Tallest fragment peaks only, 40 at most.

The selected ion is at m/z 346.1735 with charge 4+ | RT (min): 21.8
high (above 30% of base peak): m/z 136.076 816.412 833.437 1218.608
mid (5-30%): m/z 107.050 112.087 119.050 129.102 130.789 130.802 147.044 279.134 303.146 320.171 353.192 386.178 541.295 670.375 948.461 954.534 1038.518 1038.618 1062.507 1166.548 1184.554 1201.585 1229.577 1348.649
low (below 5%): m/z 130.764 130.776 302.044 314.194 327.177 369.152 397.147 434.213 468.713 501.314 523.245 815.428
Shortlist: {"YRNDQRNRPY": "firm"}
Formula: C58H88N22O18
Theoretical neutral mass: 1380.6647 Da
Error: +0.1 ppm
Explained intensity: 64%
Backbone bonds with an ion: 6 of 9
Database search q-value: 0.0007
Residues whose order the peaks leave open: R6-R8, P9-Y10
Peak annotations: 833.437 = y6; 136.076 = imm. Y; 1218.608 = y9; 816.412 = y6-NH3; 1201.585 = y9-NH3; 386.178 = int. RND; 303.146 = b2-NH3; 948.461 = y7; 279.134 = y2; 1062.507 = y8; 320.171 = b2; 353.192 = y5++; 112.087 = imm. R-NH3; 523.245 = y8-NH3++; 434.213 = b3

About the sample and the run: Species: Homo sapiens. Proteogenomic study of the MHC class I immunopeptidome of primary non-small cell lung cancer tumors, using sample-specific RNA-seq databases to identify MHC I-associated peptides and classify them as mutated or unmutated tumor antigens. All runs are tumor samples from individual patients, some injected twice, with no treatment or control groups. Digestion enzyme: none used. Spectrometer: orbitrap.